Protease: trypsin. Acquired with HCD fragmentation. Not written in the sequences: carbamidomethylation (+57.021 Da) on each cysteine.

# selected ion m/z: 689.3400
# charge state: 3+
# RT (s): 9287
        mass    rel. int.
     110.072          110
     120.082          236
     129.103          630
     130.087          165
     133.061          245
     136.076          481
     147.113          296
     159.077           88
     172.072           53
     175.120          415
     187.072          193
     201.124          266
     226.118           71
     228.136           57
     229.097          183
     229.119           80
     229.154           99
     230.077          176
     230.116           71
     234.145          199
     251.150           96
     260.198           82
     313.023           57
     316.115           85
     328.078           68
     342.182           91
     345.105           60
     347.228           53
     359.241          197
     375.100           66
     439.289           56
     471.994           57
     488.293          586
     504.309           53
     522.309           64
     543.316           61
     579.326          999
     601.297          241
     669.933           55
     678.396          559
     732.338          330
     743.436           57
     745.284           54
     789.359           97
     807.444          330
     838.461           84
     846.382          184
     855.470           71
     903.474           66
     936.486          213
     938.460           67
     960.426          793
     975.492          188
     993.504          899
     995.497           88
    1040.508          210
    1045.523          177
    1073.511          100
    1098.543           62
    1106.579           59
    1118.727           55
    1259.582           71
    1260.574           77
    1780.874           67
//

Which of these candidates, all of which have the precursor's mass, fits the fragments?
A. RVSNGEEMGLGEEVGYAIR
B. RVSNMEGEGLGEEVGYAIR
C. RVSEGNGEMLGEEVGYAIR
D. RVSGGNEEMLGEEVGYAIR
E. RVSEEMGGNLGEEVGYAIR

Answer: E
Series b and y, matched ions: 12 for A, 12 for B, 12 for C, 12 for D and 16 for E.

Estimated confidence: high, 99%
Identified fragments: 579.326 = y5; 993.504 = y9; 960.426 = b9; 678.396 = y6; 136.076 = imm(Y); 175.120 = y1; 807.444 = y7; 732.338 = b6; 201.124 = int(EV-CO); 601.297 = b5; 936.486 = y8; 359.241 = y3; 187.072 = int(GE); 975.492 = y9-H2O; 846.382 = b8; 1073.511 = b10; 789.359 = b7; 159.077 = int(GE-CO); 316.115 = int(GEE); 229.119 = int(EV); 1259.582 = b12; 522.309 = y4; 1106.579 = y10; 228.136 = int(NL); 172.072 = int(GN)